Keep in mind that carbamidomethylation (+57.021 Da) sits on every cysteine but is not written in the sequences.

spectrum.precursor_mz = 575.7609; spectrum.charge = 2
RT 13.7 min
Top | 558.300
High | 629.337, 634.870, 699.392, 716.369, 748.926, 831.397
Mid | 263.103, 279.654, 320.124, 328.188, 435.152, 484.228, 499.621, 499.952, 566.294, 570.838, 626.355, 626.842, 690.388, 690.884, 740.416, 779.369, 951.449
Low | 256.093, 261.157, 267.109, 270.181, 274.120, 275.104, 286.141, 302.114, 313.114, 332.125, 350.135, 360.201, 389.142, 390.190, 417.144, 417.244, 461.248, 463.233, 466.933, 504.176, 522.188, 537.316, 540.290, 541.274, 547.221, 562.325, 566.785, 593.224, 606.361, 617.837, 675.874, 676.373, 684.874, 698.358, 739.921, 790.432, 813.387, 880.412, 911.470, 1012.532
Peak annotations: 360.201: y4, 461.248: y5, 558.300: y6, 279.654: y6 2+, 629.337: y7, 716.369: y8, 831.397: y9, 320.124: b3, 435.152: b4, 522.188: b5, 593.224: b6, 540.290: y6-H2O, 541.274: y6-NH3, 698.358: y8-H2O, 813.387: y9-H2O, 302.114: b3-H2O, 417.144: b4-H2O, 504.176: b5-H2O, 263.103: int. FD, 332.125: int. FDS-H2O, 350.135: int. FDS
Peptide call: DGFDSAPTGGAR
Posterior probability: 99%
Also possible: none
Modified residues: none
Bonds covered: 6 of 11
Protein match: Peptidase, S8A (Subtilisin) subfamily (MXAN_0653, Q1DEK2)
Position in protein: 109-120
Taxon: Myxococcus xanthus
Residues whose order the peaks leave open: D1-F3, G9-R12

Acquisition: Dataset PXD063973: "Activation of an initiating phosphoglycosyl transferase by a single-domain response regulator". The sample was obtained from Myxococcus xanthus DK 1622. Recorded for this sample: strain: DK1622 background; material: cells. The digest was prepared with trypsin. Instrument used: Orbitrap Exploris 480. Fragmentation used: HCD.